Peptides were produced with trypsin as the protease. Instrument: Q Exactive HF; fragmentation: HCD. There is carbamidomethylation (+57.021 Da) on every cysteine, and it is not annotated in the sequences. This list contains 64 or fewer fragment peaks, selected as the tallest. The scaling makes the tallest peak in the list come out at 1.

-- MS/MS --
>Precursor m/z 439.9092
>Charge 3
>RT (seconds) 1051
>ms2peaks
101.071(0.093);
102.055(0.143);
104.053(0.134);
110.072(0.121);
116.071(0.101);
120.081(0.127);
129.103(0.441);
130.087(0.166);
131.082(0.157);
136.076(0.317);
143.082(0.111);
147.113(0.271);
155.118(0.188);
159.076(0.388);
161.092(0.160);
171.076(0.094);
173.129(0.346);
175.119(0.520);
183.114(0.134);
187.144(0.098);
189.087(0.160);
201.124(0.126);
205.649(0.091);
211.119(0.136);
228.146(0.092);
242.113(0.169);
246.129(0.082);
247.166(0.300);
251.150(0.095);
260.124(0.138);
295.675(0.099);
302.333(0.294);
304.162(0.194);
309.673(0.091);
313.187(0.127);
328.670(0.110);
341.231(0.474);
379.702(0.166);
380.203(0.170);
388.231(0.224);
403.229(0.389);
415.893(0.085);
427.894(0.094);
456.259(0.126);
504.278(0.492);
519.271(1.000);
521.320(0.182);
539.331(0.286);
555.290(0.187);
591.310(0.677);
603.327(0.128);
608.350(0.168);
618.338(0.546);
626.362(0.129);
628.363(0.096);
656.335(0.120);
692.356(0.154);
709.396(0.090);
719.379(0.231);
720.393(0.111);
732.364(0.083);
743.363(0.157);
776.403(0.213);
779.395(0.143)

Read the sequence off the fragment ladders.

The precursor ion at m/z 439.9092 carries charge 3+, so its neutral mass is 1316.706 Da.

y fragments, read from the C-terminus, starting with one water and one proton (19.018):
y1 175.119: +156.101 = R
y2 304.162: +129.043 = E
y3 403.229: +99.067 = V
y4 504.278: +101.049 = T
y5 591.310: +87.032 = S
y6 692.356: +101.046 = T
y7 779.395: +87.039 = S
Beyond the last y ion, up to the whole peptide (MH+): 538.32 = a gap, not read here

The b series goes from the N-terminus, and its starting value is a proton (1.007):
b2 228.146: +227.139 = possibly A + R, or L/I + N, or Q + V
b3 341.231: +113.085 = L/I
b5 539.331: +198.100 = possibly P + T
b6 626.362: +87.031 = S

Reading, N- to C-terminus: <227.139>L<198.100>STSTVER (unresolved stretches are given as masses). Read L as L or I.

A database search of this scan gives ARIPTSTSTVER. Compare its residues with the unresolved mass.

AR weighs 227.138, for the gap of 227.139.
PT weighs 198.100, for the gap of 198.100.
The whole peptide comes to 1316.705 Da, against 1316.706 measured.

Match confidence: 99%
Ions assigned: immonium E = 102.055, y1 = 175.119, b2-NH3 = 211.119, b2 = 228.146, y2 = 304.162, b3 = 341.231, y3 = 403.229, y4 = 504.278, b5-H2O = 521.320, b5 = 539.331, y5 = 591.310, b6-H2O = 608.350, b6 = 626.362, y6 = 692.356, b7-H2O = 709.396, y7 = 779.395
Probably mixed in: TGTVMNVR, charge 2, m/z 439.23; its peaks: b2 = 159.076, b3 = 260.124, y3 = 388.231, y4 = 519.271, y5 = 618.338